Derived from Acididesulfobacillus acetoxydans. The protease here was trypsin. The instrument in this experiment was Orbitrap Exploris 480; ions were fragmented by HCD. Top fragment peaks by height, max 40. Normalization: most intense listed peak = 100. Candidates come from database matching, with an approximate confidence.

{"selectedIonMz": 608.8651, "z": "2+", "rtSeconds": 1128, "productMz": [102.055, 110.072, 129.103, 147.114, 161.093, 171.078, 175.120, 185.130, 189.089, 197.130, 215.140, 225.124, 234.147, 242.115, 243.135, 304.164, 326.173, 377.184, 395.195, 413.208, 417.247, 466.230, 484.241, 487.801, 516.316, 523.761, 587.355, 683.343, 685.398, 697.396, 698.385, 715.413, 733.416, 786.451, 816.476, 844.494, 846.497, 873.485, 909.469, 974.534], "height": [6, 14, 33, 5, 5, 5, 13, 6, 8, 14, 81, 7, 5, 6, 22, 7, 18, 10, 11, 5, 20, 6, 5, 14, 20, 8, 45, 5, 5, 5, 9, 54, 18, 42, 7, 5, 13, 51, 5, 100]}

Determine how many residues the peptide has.
The peptide has 11 residues.

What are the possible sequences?
LEKISDIALSK
Certainty: 99%
Next best: nothing close

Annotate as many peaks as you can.
immonium E = 102.055, y1-H2O = 129.103, y1 = 147.114, a2 = 215.140, b2-H2O = 225.124, y2 = 234.147, b2 = 243.135, y9²⁺ = 487.801, y7-H2O = 715.413, y7 = 733.416, y8 = 846.497

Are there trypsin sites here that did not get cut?
Yes; the enzyme missed 1, after K3.

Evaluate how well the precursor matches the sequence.
The mass error is +6.7 ppm, as the calculated m/z is 608.8610.

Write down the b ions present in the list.
b2.